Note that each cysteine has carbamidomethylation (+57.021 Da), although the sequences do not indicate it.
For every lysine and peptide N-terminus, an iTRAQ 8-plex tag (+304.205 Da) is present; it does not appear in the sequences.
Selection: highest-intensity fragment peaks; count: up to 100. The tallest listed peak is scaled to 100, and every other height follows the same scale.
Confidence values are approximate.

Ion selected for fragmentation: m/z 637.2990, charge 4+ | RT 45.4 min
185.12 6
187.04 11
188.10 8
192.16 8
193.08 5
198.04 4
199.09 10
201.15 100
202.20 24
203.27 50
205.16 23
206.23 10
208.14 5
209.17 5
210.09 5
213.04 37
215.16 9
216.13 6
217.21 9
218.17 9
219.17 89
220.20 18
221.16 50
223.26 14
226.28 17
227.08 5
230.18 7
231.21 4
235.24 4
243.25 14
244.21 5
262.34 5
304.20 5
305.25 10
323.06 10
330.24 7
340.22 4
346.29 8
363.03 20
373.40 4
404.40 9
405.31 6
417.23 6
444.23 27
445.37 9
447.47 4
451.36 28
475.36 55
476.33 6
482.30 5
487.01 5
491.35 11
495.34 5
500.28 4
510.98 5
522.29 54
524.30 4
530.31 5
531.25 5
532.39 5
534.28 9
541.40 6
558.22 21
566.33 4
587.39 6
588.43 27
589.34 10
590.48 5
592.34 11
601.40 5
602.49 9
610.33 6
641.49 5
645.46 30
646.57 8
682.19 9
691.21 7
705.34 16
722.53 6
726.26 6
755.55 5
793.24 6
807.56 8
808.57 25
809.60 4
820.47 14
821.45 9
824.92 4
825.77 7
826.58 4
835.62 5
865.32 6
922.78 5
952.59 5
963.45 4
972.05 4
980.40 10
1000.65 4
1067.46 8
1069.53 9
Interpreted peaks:
ion	m/z
y(2) +SH	243.25
y(4) +SN	444.23
y(5) +N	558.22
y(6) +F	705.34
y(7) +D	820.47
y(8) +C	980.40
y(9) +S	1067.46
y(9)(2+)	534.28
b(2) +GI	475.36
b(3) +L	588.43
b(4) +G	645.46
b(5) +Y	808.57
y(4) isotope	445.37
b(2) isotope	476.33
b(3) isotope	589.34
b(4) isotope	646.57
b(5) isotope	809.60
y(7) isotope	821.45
Peptide call: GILGYTEDQVVSCDFNSNSH - 99%
Mods: only the fixed ones
Formula: C101[13C]7H164N29[15N]O39S
Calculated monoisotopic mass: 2545.1698 Da
Precursor error: -1.1 ppm
Backbone bonds with an ion: 11 of 19
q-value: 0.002
Precursor neutral mass: 2545.167 Da
Termini: one end was not made by the enzyme
Residues whose order the peaks leave open: G1-I2, T6-V11, S17-N18, S19-H20

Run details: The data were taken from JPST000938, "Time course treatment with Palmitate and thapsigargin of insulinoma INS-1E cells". The sample comes from Rattus rattus. Conditions of this sample: material: INS-1E insulinoma cells; strain: INS-1E. Digestion was done with trypsin. MS2 spectra: CID, acquired on LTQ Orbitrap Velos. Fragments were measured at unit resolution, so match them within 0.5 m/z.